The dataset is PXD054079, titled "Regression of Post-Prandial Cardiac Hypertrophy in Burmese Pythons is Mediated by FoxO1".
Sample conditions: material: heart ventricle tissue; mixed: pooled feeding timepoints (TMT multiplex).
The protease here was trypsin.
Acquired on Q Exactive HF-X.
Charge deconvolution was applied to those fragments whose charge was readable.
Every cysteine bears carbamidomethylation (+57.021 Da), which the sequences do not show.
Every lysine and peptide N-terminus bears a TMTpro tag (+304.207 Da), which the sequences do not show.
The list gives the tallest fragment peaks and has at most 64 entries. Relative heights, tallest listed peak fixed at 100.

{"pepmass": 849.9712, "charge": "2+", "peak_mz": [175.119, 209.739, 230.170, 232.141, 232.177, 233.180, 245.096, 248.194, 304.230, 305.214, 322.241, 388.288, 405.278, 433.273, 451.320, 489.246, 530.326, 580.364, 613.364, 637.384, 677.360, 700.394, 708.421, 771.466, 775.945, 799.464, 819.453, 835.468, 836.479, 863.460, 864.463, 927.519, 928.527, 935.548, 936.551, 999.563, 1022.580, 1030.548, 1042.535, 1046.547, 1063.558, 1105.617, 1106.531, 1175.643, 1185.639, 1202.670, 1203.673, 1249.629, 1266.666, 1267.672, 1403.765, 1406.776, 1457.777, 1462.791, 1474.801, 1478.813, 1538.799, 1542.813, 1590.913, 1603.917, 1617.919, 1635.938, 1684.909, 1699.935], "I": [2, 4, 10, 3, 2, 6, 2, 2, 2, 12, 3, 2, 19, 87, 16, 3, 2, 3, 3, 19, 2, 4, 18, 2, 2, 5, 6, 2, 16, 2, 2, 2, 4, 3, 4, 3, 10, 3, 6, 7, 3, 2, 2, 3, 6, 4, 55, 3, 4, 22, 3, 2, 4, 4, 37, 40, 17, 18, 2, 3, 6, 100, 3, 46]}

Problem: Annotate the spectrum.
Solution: 451.320 is y_1, 580.364 is y_2, 637.384 is y_3, 708.421 is y_4, 836.479 is y_5, 935.548 is y_6, 1022.580 is y_7, 1266.666 is y_9, 433.273 is b_1, 530.326 is b_2, 677.360 is b_3, 863.460 is b_5, 819.453 is y_5-NH3, 1105.617 is y_8-CH4SO, 1202.670 is y_9-CH4SO, 613.364 is b_3-CH4SO, 700.394 is b_4-CH4SO, 799.464 is b_5-CH4SO, 927.519 is b_6-CH4SO, 405.278 is a_1, 835.468 is a_5, 305.214 is whole tag

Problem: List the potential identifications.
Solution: QPM[Oxidation]SVQAGEK
Certainty: almost certain, 99%
Other candidates: none found

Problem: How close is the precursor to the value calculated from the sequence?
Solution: The mass error is +0.6 ppm, as the calculated m/z is 849.9707.

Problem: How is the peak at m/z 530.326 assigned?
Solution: The signal at m/z 530.326 corresponds to b_2, namely the first 2 residues (QP), charge 1+.

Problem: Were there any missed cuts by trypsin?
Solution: Zero.

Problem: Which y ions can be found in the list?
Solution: y1, y2, y3, y4, y5, y6, y7 and y9.